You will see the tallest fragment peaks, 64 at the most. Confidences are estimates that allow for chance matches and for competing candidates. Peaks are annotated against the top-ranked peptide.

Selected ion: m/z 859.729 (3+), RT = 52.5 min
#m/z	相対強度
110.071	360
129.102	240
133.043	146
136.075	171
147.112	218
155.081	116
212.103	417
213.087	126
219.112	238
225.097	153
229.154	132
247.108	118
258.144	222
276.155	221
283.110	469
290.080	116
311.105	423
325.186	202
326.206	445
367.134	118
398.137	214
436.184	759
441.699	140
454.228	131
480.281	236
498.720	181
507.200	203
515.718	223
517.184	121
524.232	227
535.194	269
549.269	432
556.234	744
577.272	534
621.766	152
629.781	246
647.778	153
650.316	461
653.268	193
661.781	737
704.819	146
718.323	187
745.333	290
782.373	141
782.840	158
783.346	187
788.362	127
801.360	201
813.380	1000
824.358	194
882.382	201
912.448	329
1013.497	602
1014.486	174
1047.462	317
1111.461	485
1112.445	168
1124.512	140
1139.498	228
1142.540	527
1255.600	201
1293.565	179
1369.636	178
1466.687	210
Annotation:
* 147.112 = y1 +K
* 276.155 = y2 +E
* 436.184 = y3 +C(cam)
* 549.269 = y4 +L
* 650.316 = y5 +T
* 813.380 = y6 +Y
* 912.448 = y7 +V
* 1013.497 = y8 +T
* 1142.540 = y9 +E
* 311.105 = b2 +M(ox)Y
* 398.137 = b3 +S
* 535.194 = b4 +H
* 745.333 = b6 +PL
* 882.382 = b7 +H
* 441.699 = b7(2+)
* 498.720 = b8(2+) +N
* 1111.461 = b9 +D
* 556.234 = b9(2+)
* 661.781 = b11(2+) +PN
* 718.323 = b12(2+) +L
* 782.840 = b13(2+) +E
* 129.102 = y1-H2O
* 258.144 = y2-H2O
* 782.373 = y13-H2O(2+)
* 247.108 = b2-CH4SO
* 517.184 = b4-H2O
* 1047.462 = b9-CH4SO
* 653.268 = b11-NH3(2+)
* 824.358 = b14-H2O(2+)
* 283.110 = a2
* 507.200 = a4
* 212.103 = int PN
* 213.087 = int DP
* 225.097 = int SH
* 290.080 = int C(cam)E
* 325.186 = int PNL
* 367.134 = int HND
* 454.228 = int PNLE
* 577.272 = int PLHND
* 110.071 = imm H
* 133.043 = imm C(cam)
* 136.075 = imm Y
* 783.346 = b13(2+) 13C
Peptide: M(ox)YSHPLHNDPNLETVYTLC(cam)EK - confident
Modifications: oxidation on M1 and carbamidomethylation on C19 | Formula: C112H169N29O37S2 | Monoisotopic mass: 2576.1676 Da | Share of listed intensity explained: 77% | Bond coverage: 17 of 20 | From protein: Exosome RNA helicase MTR4 (MTREX, P42285) | Protein positions: 804-824 | Species: Homo sapiens | Stretches of unproven order: M1-Y2, P5-L6, P10-N11

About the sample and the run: Species sampled: Homo sapiens. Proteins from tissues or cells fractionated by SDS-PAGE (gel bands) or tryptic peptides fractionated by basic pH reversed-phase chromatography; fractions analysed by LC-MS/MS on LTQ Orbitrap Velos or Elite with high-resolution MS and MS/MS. Experimental condition: clinical group: histologically normal; time: adult; material: B cells; extract: basic reversed-phase peptide fractionation; method: basic reversed-phase fractionation, LTQ Orbitrap Elite; fraction: 12. Digestion of the proteins employed trypsin. Fragmentation | HCD.